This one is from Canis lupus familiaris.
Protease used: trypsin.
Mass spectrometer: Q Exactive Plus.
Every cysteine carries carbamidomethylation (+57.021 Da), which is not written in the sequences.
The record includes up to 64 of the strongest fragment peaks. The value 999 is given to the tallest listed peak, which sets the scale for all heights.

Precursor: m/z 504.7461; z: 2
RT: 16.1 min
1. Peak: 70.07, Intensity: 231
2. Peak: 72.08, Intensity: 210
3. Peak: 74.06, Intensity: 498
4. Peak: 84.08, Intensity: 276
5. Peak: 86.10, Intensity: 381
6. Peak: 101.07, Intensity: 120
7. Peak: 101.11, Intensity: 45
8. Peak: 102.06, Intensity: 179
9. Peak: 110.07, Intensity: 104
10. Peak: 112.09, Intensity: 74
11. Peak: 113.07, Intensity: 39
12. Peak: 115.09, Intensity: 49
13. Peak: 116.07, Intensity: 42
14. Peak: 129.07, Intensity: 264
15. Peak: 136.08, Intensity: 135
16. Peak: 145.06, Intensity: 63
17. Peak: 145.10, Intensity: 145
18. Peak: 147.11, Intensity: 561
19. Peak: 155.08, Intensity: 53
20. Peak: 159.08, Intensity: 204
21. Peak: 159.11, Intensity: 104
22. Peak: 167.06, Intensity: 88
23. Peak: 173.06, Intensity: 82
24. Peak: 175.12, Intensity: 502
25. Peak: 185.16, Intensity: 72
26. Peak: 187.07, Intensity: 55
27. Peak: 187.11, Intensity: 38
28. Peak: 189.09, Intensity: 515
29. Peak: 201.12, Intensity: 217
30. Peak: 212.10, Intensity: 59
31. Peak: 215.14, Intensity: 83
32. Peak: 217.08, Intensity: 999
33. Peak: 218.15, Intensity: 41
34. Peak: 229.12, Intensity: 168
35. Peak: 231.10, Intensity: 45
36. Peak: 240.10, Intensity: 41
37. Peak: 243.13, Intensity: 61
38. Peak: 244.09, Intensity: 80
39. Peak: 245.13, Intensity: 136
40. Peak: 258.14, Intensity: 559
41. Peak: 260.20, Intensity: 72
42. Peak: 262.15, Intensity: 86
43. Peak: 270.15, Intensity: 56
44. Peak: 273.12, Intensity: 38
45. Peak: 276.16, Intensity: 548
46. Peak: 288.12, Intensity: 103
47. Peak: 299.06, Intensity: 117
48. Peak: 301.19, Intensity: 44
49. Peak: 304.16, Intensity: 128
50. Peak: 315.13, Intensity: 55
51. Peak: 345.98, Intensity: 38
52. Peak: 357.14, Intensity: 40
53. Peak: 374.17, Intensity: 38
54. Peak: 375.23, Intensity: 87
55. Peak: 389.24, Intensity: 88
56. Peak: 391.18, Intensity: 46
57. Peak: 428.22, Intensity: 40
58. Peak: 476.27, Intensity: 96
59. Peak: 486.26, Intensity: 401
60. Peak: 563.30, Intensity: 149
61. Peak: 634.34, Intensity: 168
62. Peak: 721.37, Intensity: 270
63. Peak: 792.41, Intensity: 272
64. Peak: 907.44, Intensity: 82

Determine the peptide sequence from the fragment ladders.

The precursor is at m/z 504.7461, its charge is 2+, and its neutral mass is 1007.478 Da.

y series, read from the C-terminus, starting from water plus a proton (19.018):
y1 147.11: +128.09 = K
y2 276.16: +129.05 = E
y3 389.24: +113.08 = L/I
y4 476.27: +87.03 = S
y5 563.30: +87.03 = S
y6 634.34: +71.04 = A
y7 721.37: +87.03 = S
y8 792.41: +71.04 = A
y9 907.44: +115.03 = D
Last y ion to whole peptide (MH+): 101.04 = T

b ions in order from the N-terminus, measured from a proton (1.007):
b2 217.08: +216.07 = possibly D + T, or E + S (order not shown)
b3 288.12: +71.04 = A

The peptide assignment is TDASASSLEK, for which the calculated mass is 1007.477 Da. The mass differences alone cannot distinguish L from I.

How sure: very strong, 99%
Ion assignments: [(147.11, "y1"), (276.16, "y2"), (389.24, "y3"), (476.27, "y4"), (563.30, "y5"), (634.34, "y6"), (721.37, "y7"), (792.41, "y8"), (907.44, "y9"), (217.08, "b2"), (288.12, "b3"), (258.14, "y2-H2O"), (357.14, "b4-H2O"), (74.06, "a1"), (189.09, "a2"), (159.08, "internal AS"), (187.07, "internal DA"), (201.12, "internal SL"), (215.14, "internal LE-CO"), (243.13, "internal LE"), (84.08, "immonium K-NH3"), (86.10, "immonium L/I"), (101.11, "immonium K"), (102.06, "immonium E")]